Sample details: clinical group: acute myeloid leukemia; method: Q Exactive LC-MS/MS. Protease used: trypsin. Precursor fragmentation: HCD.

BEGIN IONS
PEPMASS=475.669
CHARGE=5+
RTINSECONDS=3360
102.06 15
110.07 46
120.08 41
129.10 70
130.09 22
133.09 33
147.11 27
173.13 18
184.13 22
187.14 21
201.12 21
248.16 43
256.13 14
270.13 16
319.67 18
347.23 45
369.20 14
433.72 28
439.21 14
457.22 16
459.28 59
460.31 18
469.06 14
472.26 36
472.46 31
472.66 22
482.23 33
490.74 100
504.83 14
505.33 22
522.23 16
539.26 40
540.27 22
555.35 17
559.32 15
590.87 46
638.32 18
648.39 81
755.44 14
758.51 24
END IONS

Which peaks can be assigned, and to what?
102.06 imm. E; 110.07 imm. H; 129.10 y1-H2O; 130.09 y1-NH3; 147.11 y1; 173.13 int. VT-CO; 201.12 int. VT; 248.16 y2; 270.13 b5 2+; 319.67 b6 2+; 347.23 y3; 369.20 b7 2+; 433.72 b8 2+; 460.31 y4; 472.26 p-NH3 5+; 472.46 p-NH3 5+ 13C; 472.66 p-NH3 5+ 13C2; 482.23 b9-NH3 2+; 490.74 b9 2+; 504.83 y9 2+; 522.23 b5-NH3; 539.26 b5; 555.35 y10 2+; 590.87 y11 2+; 638.32 b6; 648.39 y12 2+; 758.51 y7

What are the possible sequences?
KDGTHVVENVDATHIGKLIVTK, 0.99

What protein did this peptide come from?
Coagulation factor XIII A chain (F13A1, P00488), residues 447 to 468.

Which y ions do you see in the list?
y1, y2, y3, y4, y7, y9, y10, y11 and y12.